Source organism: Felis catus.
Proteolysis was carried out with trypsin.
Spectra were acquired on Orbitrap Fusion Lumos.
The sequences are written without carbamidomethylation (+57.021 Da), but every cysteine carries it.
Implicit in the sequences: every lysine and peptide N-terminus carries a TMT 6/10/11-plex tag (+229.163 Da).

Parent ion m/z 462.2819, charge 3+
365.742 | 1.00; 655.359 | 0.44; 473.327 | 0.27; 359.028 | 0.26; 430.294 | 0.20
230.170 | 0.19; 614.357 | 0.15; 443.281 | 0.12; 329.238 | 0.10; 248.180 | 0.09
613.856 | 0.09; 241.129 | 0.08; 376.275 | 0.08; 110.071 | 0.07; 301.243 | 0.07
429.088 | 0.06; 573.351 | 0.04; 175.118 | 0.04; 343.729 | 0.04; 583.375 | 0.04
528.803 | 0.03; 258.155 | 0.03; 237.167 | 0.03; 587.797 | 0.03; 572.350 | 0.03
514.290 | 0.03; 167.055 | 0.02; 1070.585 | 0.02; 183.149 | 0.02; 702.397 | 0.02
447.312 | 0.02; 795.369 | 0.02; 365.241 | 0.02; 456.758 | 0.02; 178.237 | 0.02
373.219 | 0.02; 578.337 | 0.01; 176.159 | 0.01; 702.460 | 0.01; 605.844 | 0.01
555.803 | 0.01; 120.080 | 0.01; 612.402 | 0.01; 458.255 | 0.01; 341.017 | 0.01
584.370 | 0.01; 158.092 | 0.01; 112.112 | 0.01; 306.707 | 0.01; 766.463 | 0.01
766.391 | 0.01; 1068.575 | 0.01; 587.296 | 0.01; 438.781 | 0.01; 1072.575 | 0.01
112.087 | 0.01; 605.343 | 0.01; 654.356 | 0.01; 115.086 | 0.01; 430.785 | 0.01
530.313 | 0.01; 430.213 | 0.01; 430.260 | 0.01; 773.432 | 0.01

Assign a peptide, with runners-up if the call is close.
VNPDTRPK (confident)

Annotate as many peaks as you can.
365.74  y(4)^2
655.36  b(4)
473.33  y(2)
230.17  tag ion
443.28  b(2)
329.24  b(1)
376.28  y(1)
301.24  a(1)
528.80  y(7)^2
258.16  int TR
237.17  y(2)^2
456.76  b(6)^2
612.40  y(3)-NH3
306.71  y(3)-NH3^2
112.09  imm R-NH3

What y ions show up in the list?
y1, y2, y4 and y7.

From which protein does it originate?
SURF1-like protein (SURF1, A0ABI7VTM7), residues 235 to 242.

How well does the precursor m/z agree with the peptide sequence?
Calculated m/z 462.2819 implies an error of -0.1 ppm.